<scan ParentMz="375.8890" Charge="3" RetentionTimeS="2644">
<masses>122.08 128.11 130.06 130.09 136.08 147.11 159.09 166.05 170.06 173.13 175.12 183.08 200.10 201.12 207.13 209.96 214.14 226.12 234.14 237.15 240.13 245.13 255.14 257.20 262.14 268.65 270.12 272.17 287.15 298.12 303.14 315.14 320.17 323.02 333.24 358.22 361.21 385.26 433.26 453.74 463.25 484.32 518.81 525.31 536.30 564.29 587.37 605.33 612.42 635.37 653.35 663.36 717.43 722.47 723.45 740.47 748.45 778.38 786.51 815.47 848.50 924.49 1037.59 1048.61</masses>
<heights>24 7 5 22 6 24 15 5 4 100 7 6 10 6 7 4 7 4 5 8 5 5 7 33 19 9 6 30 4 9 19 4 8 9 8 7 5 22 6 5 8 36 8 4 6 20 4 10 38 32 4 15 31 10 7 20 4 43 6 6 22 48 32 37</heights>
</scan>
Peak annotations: 175.12 = y1 +R | 272.17 = y2 +P | 385.26 = y3 +L | 484.32 = y4 +V | 612.42 = y5 +K | 740.47 = y6 +Q | 200.10 = b2 +AQ | 255.14 = y2-NH3 | 723.45 = y6-NH3 | 1037.59 = y8-NH3 | 183.08 = b2-NH3 | 159.09 = imm(W)
Assignment: AQWQKVLPR (firm, 99%)
Theoretical neutral mass: 1124.6455 Da
Cleavages seen: 7 of 8
Source protein: Cytochrome c oxidase assembly factor 3 homolog, mitochondrial (COA3, Q9Y2R0)
Neutral mass: 1124.645 Da
Order not fixed by the main ion series: A1-Q2

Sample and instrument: The sample derives from Homo sapiens. Experimental condition: strain: Jurkat; material: cells; health: T-cell acute lymphoblastic leukemia; treatment: lysis with sodium deoxycholate; dose: 0.25% (w/v); extract: HLA class I immunoprecipitation (W6/32); fraction: pooled odd fractions. Digestion enzyme: none used. MS/MS acquired on Orbitrap Fusion Lumos.